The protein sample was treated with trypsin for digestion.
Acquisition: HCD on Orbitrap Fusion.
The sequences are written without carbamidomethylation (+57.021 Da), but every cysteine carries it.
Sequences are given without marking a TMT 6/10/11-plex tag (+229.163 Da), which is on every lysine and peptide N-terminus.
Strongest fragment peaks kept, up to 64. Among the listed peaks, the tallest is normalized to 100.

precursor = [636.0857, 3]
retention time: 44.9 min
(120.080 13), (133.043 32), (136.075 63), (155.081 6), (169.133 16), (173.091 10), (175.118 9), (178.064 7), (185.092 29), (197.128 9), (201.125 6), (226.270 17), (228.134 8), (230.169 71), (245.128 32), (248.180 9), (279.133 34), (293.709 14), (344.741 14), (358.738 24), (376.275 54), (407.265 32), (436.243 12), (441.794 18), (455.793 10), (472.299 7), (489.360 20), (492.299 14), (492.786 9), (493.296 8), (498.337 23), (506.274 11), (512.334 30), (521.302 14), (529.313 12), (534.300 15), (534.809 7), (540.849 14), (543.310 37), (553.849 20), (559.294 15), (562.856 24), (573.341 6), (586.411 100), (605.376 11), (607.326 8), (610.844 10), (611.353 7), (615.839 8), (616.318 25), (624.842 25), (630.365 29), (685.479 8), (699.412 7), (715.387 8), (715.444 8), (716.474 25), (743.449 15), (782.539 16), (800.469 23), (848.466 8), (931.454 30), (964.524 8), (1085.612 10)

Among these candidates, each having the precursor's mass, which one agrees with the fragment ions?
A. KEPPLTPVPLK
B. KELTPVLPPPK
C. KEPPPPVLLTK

Choose A, KEPPLTPVPLK. In terms of matched b and y ions, the counts are 12 for A, 3 for B and 5 for C.

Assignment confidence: 90%
Fragment matches: y3 = 586.411; cleaved tag = 230.169; y1 = 376.275; b3^2 = 407.265; b5^2 = 512.334; b2 = 716.474; b6^2 = 562.856; b2^2 = 358.738; y2 = 489.360; b6-18^2 = 553.849; y5 = 782.539; y3^2 = 293.709; b4^2 = 455.793; y4 = 685.479